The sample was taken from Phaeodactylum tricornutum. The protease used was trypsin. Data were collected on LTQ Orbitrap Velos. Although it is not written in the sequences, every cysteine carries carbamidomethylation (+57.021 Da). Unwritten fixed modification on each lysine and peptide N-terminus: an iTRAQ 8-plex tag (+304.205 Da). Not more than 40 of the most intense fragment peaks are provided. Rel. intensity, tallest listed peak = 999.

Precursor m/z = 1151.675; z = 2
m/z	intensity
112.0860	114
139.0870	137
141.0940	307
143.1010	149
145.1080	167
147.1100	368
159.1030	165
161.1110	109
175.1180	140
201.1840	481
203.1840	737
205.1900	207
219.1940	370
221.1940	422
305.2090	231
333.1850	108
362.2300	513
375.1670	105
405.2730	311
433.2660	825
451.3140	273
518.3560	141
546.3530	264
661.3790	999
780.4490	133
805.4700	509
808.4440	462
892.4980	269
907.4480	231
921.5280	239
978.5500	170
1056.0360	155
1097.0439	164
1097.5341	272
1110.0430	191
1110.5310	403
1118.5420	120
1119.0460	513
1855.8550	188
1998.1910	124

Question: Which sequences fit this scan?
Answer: GAIDFLGKSPEQK
Certainty: 0.99

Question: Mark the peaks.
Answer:
- y1 +K, 451.3140
- y4 +PEQ, 805.4700
- y5 +S, 892.4980
- b1 +G, 362.2300
- b2 +A, 433.2660
- b3 +I, 546.3530
- b4 +D, 661.3790
- b5 +F, 808.4440
- b6 +L, 921.5280
- b7 +G, 978.5500
- a2, 405.2730
- a3, 518.3560
- a5, 780.4490
- whole tag, 305.2090

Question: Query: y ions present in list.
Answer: y1, y4 and y5.

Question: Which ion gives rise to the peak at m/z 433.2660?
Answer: For m/z 433.2660, the assignment is b2: the first 2 residues (GA), charge 1+.

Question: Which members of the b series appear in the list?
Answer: b1, b2, b3, b4, b5, b6 and b7.